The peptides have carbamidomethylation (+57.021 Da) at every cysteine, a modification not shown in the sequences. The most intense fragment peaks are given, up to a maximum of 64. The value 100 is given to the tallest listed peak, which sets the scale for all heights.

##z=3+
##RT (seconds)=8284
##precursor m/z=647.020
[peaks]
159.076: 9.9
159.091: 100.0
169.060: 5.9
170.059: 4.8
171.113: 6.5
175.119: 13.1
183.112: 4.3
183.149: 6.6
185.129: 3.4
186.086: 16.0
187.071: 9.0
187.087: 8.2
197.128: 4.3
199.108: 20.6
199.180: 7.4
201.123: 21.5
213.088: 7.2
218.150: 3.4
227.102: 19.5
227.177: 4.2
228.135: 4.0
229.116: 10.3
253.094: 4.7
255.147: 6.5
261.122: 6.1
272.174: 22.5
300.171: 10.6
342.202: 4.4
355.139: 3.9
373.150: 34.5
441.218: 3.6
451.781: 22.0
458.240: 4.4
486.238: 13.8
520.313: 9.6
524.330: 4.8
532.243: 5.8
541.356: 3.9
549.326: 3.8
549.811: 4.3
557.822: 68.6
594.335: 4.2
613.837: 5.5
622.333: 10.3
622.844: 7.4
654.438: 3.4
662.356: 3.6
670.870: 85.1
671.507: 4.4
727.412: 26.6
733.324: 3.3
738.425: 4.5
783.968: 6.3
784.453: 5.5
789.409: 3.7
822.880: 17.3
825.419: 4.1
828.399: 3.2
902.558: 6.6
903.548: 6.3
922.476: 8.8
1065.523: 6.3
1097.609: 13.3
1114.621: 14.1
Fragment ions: {"159.076": "a2+", "159.091": "immonium W", "169.060": "b2-H2O+", "175.119": "y1+", "187.071": "b2+", "199.108": "int(PE-CO)", "199.180": "int(LL-CO)", "213.088": "int(PD)", "227.102": "int(PE)", "227.177": "int(LL)", "255.147": "y2-NH3+", "272.174": "y2+", "300.171": "int(WL)", "355.139": "b3-H2O+", "373.150": "b3+", "451.781": "y7++", "458.240": "a4+", "486.238": "b4+", "524.330": "y4-NH3+", "541.356": "y4+", "557.822": "y9++", "613.837": "y10-NH3++", "654.438": "y5+", "662.356": "y11-NH3++", "670.870": "y11++", "727.412": "y12++", "825.419": "b7+", "902.558": "y7+", "922.476": "b8+", "1097.609": "y9-NH3+", "1114.621": "y9+"}
Ranked matches:
  GEWLLPEPDFTLIRPR [0.99]
Theoretical neutral mass: 1938.0363 Da
Protein match: Thiamine-monophosphate kinase (thiL, Q1LIV7)
Species: Cupriavidus metallidurans
Observed mass: 1938.038 Da
Residues the ladder does not order: G1-E2, P6-E7, F10-T11, I13-R14

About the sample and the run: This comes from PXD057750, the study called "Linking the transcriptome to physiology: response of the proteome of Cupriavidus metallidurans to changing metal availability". Organism of origin: Cupriavidus metallidurans CH34. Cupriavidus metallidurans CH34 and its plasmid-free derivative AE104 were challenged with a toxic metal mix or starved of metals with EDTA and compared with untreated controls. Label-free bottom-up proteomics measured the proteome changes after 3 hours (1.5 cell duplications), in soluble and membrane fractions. Sample details: medium: Tris-buffered mineral salt medium with sodium gluconate. Protease for the digest: trypsin. Which instrument and fragmentation? Orbitrap Exploris 480 and HCD.